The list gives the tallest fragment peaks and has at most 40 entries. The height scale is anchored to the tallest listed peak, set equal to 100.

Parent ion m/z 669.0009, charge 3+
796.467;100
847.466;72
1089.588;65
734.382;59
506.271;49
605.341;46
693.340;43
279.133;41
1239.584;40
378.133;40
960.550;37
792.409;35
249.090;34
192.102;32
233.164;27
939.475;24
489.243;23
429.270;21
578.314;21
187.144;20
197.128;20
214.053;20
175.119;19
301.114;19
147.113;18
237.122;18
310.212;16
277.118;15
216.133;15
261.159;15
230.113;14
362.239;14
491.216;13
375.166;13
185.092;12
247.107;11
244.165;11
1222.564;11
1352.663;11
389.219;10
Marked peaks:
147.113  y1
237.122  a2
247.107  b2-18
301.114  GNE internal
362.239  y3
375.166  b3-18
389.219  QLF internal
491.216  EFVD internal
578.314  y5
693.340  y6
792.409  y7
939.475  y8
1222.564  y11-17
1239.584  y11
1352.663  y12
Assignment: YTQLFIGNEFVDSESKK
Assignment confidence: confident, 99%
Molecular formula: C91H137N21O30 | Calculated mass: 2003.9840 Da | Mass error: -1.6 ppm | Intensity explained: 27% | Cleavages seen: 8 of 16 | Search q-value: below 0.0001 | Measured neutral mass: 2003.981 Da | Stretches of unproven order: Y1-F5, G7-E9, S13-E14, S15-K16

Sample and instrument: Species of origin: Schistosoma mansoni. Sample conditions: material: male posterior third (back end); time: adult, 45 days after mouse infection; sex: male. Cleaved with trypsin.